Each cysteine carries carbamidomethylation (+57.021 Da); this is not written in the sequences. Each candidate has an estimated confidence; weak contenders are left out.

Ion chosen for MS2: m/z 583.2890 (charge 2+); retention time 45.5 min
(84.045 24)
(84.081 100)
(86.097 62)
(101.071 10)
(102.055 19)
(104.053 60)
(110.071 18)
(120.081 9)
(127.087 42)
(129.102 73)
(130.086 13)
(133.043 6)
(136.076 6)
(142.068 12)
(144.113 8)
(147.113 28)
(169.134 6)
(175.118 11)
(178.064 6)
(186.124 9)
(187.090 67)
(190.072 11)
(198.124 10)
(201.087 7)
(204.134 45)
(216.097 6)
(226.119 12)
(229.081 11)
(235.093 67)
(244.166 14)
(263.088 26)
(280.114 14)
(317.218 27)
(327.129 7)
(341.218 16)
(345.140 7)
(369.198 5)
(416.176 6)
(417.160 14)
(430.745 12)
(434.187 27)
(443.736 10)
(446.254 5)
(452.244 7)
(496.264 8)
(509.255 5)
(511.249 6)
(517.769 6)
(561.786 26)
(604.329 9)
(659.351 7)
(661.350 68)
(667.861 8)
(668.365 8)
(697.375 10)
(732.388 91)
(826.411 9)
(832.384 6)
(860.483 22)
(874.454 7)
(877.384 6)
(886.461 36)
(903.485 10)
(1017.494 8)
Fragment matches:
  84.045 immonium E-H2O
  84.081 immonium K-NH3
  86.097 immonium L/I
  102.055 immonium E
  104.053 immonium M
  129.102 y1-H2O
  130.086 y1-NH3
  147.113 y1
  186.124 y2-H2O
  204.134 y2
  216.097 internal-GGT
  317.218 y3
  345.140 internal-GGTE
  416.176 b3-H2O
  417.160 b3-NH3
  430.745 y9^2
  434.187 b3
  496.264 y10^2
  604.329 y6
  661.350 y7
  732.388 y8
  860.483 y9
Proposed peptide: [+43.0058]-MMKAGGTEIGK - near certain, 98%
Mods: carbamylation on the N-terminus
Intensity explained: 56%
From protein: Zinc finger Ran-binding domain-containing protein 2 (ZRANB2, O95218)
Species: Homo sapiens
Observed mass: 1164.563 Da
Residues the ladder does not order: G6-E8

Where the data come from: The biological material was derived from Homo sapiens. The sample: strain: LoVo. Protease: trypsin. Fragmentation technique: HCD.